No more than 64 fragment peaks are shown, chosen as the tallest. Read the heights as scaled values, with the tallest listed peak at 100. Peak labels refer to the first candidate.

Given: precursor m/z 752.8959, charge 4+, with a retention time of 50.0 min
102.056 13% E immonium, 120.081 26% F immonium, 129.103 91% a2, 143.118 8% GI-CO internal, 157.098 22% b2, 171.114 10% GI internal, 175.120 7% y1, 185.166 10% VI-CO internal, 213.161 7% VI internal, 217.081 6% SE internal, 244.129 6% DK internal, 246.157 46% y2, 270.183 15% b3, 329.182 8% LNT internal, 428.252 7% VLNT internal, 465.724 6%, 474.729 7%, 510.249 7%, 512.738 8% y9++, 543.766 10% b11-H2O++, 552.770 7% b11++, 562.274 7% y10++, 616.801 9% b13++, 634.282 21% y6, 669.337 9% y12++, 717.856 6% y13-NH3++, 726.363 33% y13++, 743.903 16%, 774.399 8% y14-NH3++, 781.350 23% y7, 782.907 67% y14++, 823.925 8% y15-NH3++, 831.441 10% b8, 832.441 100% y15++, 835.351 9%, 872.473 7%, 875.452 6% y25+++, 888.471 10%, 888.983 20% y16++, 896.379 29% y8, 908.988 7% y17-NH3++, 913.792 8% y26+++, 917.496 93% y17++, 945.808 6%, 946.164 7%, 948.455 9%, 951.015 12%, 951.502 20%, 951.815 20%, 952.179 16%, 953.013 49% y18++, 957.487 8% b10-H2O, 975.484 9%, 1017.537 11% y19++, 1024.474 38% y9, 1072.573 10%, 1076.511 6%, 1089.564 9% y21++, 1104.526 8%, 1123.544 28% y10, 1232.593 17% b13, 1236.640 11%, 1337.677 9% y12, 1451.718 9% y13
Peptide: GVIDKNGFGSEAGIVLNTLVKDFGSEDAR
Estimated probability: 99%
Bond coverage: 19 of 28; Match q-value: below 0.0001; Protein: DNA-directed RNA polymerase subunit Rpo1N (rpoA1, Q6LXI8); Protein's organism: Methanococcus maripaludis; Observed mass: 3007.554 Da; Order not shown by the fragments: G1-V2, K5-F8, G9-S10, T18-L19, G24-D27

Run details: The study covers Nitratidesulfovibrio vulgaris str. Hildenborough and Methanococcus maripaludis S2. Sample conditions: material: whole cells; medium: CCMA medium, anaerobic, 37 °C; time: stationary phase. Proteolysis: trypsin. MS/MS on Orbitrap Exploris 480, fragmentation by HCD.